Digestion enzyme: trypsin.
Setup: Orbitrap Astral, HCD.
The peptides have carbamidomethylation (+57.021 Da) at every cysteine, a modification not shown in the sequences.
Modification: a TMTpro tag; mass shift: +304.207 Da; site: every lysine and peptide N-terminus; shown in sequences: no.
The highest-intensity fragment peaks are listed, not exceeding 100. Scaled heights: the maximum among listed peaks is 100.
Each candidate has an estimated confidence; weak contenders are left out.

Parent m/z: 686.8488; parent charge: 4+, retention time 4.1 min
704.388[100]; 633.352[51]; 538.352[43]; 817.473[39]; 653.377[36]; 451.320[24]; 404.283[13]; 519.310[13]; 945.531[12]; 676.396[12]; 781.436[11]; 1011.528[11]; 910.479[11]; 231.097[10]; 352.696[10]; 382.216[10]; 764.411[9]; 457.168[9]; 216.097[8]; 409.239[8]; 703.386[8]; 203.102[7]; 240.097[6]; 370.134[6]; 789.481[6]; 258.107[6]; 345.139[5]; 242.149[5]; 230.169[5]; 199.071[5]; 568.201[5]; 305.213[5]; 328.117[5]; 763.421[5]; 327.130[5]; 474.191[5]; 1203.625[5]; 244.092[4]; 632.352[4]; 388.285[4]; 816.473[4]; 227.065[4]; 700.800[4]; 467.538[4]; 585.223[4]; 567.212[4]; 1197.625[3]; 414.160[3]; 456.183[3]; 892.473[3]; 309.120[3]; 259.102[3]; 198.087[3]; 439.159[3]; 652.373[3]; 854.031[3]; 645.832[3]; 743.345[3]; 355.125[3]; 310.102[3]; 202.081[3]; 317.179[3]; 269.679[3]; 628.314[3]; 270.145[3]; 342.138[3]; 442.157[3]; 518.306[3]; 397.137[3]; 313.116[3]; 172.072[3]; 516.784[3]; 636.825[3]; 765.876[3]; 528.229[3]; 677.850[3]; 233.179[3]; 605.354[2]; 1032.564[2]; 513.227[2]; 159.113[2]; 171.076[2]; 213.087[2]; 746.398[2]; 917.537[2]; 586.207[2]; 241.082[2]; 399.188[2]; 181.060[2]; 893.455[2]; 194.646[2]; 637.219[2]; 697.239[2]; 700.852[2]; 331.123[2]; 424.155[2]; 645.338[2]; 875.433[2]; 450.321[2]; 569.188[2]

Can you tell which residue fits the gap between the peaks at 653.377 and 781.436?
The gap is 128.059, which matches glutamine (Q), residue mass 128.059.

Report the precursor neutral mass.
Mass (neutral) 2743.366 Da, computed as (m/z − 1.00728) × 4.

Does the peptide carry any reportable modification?
No, none to report.

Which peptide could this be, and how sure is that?
VDNALQSGNSQESVTEQDSK
Certainty: 0.99
Lower-ranked matches: -

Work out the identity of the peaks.
* 172.072 = int GN
* 198.087 = int QS-H2O
* 202.081 = int NS
* 203.102 = int TE-CO
* 213.087 = int TE-H2O
* 216.097 = int QS
* 231.097 = int TE
* 240.097 = int QE-H2O
* 242.149 = int LQ
* 244.092 = int QD
* 258.107 = int QE
* 259.102 = int SGN
* 269.679 = y2²⁺
* 305.213 = intact tag
* 313.116 = int QDS-H2O
* 327.130 = int SQE-H2O
* 331.123 = int QDS
* 345.139 = int SQE
* 382.216 = y4-H2O²⁺
* 404.283 = b1
* 451.320 = y1
* 519.310 = b2
* 538.352 = y2
* 605.354 = a3
* 633.352 = b3
* 653.377 = y3
* 676.396 = a4
* 704.388 = b4
* 763.421 = y4-H2O
* 764.411 = y4-NH3
* 781.436 = y4
* 789.481 = a5
* 817.473 = b5
* 892.473 = y5-H2O
* 893.455 = y5-NH3
* 910.479 = y5
* 917.537 = a6
* 945.531 = b6
* 1011.528 = y6
* 1032.564 = b7
* 1197.625 = y8
* 1203.625 = b9

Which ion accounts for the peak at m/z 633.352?
m/z 633.352 corresponds to b3, i.e. the first 3 residues (VDN), charge 1+.

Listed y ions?
y1, y2, y3, y4, y5, y6 and y8.

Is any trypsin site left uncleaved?
There are none.